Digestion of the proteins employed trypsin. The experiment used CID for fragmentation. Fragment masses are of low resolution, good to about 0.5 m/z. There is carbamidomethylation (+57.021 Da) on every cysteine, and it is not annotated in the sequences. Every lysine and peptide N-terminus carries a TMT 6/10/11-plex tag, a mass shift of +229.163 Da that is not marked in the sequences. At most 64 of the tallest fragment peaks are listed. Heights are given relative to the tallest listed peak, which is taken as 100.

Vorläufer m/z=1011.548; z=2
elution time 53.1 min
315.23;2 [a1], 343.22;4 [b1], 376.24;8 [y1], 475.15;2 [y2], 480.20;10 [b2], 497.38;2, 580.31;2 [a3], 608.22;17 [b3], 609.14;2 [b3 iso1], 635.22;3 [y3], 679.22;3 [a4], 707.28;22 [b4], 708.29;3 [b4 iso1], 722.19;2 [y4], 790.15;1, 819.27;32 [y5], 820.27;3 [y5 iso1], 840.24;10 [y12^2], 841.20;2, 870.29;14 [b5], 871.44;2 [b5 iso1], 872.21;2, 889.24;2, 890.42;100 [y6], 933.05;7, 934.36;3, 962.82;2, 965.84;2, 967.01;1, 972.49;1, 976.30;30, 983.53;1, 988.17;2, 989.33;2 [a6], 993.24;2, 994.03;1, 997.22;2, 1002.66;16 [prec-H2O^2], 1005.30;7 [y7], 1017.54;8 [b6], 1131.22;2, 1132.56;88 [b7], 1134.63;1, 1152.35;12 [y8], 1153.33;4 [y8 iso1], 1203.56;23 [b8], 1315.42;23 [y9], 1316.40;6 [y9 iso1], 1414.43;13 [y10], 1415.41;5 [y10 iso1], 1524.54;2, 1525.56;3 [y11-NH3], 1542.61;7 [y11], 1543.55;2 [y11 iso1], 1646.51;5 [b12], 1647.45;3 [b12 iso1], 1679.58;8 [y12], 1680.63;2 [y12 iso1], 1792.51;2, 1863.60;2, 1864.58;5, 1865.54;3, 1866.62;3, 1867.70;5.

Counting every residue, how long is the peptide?
13 amino acid residues.

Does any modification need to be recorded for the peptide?
The answer is no.

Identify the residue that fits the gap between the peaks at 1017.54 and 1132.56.
The difference is 115.02, which corresponds to aspartate (D), residue mass 115.03.

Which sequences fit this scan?
LHQVYFDAPSCVK
Est. probability: 99%

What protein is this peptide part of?
Synaptophysin (Syp, Q62277), residues 77 to 89.

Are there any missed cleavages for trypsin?
None present.

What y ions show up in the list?
y1, y2, y3, y4, y5, y6, y7, y8, y9, y10, y11 and y12.

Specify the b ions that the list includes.
b1, b2, b3, b4, b5, b6, b7, b8 and b12.